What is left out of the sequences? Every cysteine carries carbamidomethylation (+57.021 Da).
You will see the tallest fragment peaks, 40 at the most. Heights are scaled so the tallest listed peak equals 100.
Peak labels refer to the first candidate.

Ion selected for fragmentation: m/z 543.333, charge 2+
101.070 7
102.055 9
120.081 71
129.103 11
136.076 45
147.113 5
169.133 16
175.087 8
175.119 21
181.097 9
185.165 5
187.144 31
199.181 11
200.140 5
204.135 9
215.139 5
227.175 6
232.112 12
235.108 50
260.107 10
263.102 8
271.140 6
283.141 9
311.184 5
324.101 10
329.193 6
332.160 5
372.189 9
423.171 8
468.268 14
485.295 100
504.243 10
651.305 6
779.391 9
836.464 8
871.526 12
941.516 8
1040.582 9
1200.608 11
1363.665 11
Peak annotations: 187.144: a2+, 871.526: y8+, 129.103: y1-H2O+, 147.113: y1+, 215.139: b2+
Top hit: TLGVNIILDK (60%)
Likely co-fragmented peptide: DFYCVILDDPGRR/3 at m/z 542.60, with 175.119: y1+, 263.102: b2+, 485.295: y4+, 941.516: y8+, 1040.582: y9+, 1200.608: y10+

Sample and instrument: The sample: organism: Treponema pedis; material: cell pellet. The protease used was trypsin. The instrument was Q Exactive.